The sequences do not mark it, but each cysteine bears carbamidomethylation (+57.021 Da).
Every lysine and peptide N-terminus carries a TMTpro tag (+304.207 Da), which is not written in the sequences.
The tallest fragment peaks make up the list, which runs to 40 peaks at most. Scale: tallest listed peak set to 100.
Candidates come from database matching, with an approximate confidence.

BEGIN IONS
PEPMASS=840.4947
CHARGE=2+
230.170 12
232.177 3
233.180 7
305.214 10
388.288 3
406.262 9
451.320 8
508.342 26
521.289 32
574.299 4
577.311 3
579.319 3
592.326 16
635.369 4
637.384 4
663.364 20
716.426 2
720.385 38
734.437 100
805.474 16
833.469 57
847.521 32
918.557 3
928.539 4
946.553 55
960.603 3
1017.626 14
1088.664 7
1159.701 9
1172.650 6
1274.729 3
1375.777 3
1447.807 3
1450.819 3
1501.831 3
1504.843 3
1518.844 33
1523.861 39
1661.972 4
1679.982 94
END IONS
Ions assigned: intact tag at 305.21; b1 at 406.26; y1 at 451.32; y2 at 508.34; b2 at 521.29; b3 at 592.33; a4 at 635.37; y3 at 637.38; b4 at 663.36; y4-H2O at 716.43; b5 at 720.39; y4 at 734.44; a6 at 805.47; b6 at 833.47; y5 at 847.52; a7 at 918.56; b7-H2O at 928.54; b7 at 946.55; y6 at 960.60; y7 at 1017.63; y8 at 1088.66; y9 at 1159.70; b9 at 1172.65; y10 at 1274.73; precursor at 1679.98
Proposed sequence: TDAAGILPEGK 0.99
PTMs: only the fixed ones
Calculated monoisotopic mass: 1678.9751 Da
Explained intensity: 82%
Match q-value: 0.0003
From protein: Unconventional myosin-XVIIIa isoform X1 (MYO18A, A0A9F5J1H4)
Protein's organism: Python bivittatus
Observed mass: 1678.975 Da

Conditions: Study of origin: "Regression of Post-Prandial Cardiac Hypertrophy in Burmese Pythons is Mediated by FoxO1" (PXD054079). The sample was obtained from Python bivittatus. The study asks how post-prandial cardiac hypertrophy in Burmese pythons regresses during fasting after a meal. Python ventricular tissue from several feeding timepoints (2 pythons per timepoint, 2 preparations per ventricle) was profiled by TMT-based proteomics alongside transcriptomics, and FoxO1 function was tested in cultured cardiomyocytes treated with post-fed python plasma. Sample details: material: heart ventricle tissue; mixed: pooled feeding timepoints (TMT multiplex). Digestion: trypsin. Instrument used: Q Exactive HF-X. Processing: isotope clusters collapsed and converted to charge 1; other peaks left as measured.